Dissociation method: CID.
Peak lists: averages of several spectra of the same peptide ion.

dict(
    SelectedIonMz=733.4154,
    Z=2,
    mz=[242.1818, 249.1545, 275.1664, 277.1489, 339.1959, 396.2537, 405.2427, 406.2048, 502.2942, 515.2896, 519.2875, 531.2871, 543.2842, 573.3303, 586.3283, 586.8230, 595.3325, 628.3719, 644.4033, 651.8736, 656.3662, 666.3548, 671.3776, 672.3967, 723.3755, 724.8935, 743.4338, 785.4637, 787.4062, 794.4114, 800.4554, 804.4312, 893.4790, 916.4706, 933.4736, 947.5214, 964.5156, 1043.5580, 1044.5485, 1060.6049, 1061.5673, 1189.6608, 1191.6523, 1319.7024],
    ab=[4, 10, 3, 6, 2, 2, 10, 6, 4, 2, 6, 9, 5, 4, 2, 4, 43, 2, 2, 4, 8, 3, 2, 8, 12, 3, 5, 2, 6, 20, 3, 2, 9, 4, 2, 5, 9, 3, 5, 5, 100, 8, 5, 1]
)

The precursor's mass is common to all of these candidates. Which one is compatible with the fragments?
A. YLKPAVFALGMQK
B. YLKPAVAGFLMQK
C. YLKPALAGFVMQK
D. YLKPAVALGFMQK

B, namely YLKPAVAGFLMQK.

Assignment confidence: 0.99
Peak labels: int(LK) 242.1818, a(2) 249.1545, y(2) 275.1664, b(2) 277.1489, int(PAVA) 339.1959, int(KPAV) 396.2537, b(3) 405.2427, y(3) 406.2048, b(4) 502.2942, y(4) 519.2875, y(10)^2 531.2871, int(PAVAGF) 543.2842, b(5) 573.3303, y(11)-NH3^2 586.8230, y(11)^2 595.3325, a(6) 644.4033, y(12)^2 651.8736, y(5) 666.3548, b(6) 672.3967, y(6) 723.3755, p-NH3^2 724.8935, b(7) 743.4338, y(7) 794.4114, b(8) 800.4554, y(8) 893.4790, b(9) 947.5214, y(9) 964.5156, y(10)-NH3 1044.5485, b(10) 1060.6049, y(10) 1061.5673, y(11) 1189.6608, b(11) 1191.6523, b(12) 1319.7024